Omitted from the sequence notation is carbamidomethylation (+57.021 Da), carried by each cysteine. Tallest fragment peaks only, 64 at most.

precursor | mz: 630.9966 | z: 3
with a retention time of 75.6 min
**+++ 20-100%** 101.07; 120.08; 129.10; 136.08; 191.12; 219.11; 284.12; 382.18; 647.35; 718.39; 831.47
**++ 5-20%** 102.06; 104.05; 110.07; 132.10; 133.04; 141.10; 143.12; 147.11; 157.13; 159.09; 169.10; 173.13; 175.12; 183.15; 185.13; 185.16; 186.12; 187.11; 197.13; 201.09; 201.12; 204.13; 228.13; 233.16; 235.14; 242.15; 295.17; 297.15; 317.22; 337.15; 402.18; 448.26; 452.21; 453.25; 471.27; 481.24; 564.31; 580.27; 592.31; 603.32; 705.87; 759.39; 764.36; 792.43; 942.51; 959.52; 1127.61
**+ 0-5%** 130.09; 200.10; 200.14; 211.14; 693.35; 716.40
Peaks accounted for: 147.11 -> y(1) +K; 204.13 -> y(2) +G; 317.22 -> y(3) +L; 448.26 -> y(4) +M; 647.35 -> y(6) +AQ; 718.39 -> y(7) +A; 831.47 -> y(8) +L; 564.31 -> y(11)++ +PAQ; 705.87 -> y(14)++ +PAD; 219.11 -> b(2) +FA; 382.18 -> b(3) +Y; 481.24 -> b(4) +V; 764.36 -> b(7) +PAD; 129.10 -> y(1)-H2O; 130.09 -> y(1)-NH3; 186.12 -> y(2)-H2O; 187.11 -> y(2)-NH3; 942.51 -> y(9)-NH3; 191.12 -> a(2); 453.25 -> a(4); 141.10 -> int(PA-CO); 157.13 -> int(LA-CO); 169.10 -> int(PA); 185.13 -> int(LA); 197.13 -> int(VP); 200.10 -> int(AQ); 242.15 -> int(QL); 284.12 -> int(PAD); 297.15 -> int(PAQ); 402.18 -> int(AAQM); 452.21 -> int(PADPA); 580.27 -> int(PADPAQ); 101.07 -> immonium Q; 104.05 -> immonium M; 120.08 -> immonium F; 136.08 -> immonium Y
Peptide matches: {"FAYVPADPAQLAAQMLGK": "99%"}
Precursor neutral mass: 1889.968 Da

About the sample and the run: The sample was sourced from Homo sapiens. Recorded for this sample: material: ejaculated spermatozoa. For these spectra the fragmentation method was HCD.